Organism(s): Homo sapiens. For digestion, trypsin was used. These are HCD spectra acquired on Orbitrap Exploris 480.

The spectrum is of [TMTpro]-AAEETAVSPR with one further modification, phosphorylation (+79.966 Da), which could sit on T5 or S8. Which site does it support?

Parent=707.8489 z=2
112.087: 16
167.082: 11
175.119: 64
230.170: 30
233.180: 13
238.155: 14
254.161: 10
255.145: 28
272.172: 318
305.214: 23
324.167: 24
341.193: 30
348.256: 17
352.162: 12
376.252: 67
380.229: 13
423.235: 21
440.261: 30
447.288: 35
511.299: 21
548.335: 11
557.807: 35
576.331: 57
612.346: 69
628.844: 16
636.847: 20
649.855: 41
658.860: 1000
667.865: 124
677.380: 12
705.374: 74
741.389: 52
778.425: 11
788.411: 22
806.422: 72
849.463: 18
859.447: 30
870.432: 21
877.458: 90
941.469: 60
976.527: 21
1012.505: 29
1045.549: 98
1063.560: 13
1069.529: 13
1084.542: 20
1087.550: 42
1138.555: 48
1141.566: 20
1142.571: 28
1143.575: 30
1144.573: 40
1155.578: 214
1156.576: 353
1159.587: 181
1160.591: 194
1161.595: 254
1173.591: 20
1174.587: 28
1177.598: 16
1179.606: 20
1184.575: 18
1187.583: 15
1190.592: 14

The fragment evidence, b5 at 806.422, b6 at 877.458 and b7 at 976.527, agrees with S8 but not with T5. It sits on S8: [TMTpro]-AAEETAVS[Phospho]PR.

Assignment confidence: 0.99
What each peak is: 112.087: Imm-R-NH3, 175.119: y1, 254.161: y2-H2O, 255.145: y2-NH3, 272.172: y2, 305.214: intact tag, 341.193: y3-H3PO4, 348.256: a1, 376.252: b1, 440.261: y4-H3PO4, 447.288: b2, 511.299: y5-H3PO4, 548.335: a3, 576.331: b3, 612.346: y6-H3PO4, 658.860: parent-H3PO4^2+, 677.380: a4, 705.374: b4, 741.389: y7-H3PO4, 778.425: a5, 788.411: b5-H2O, 806.422: b5, 849.463: a6, 859.447: b6-H2O, 870.432: y8-H3PO4, 877.458: b6, 941.469: y9-H3PO4, 976.527: b7, 1045.549: b8-H3PO4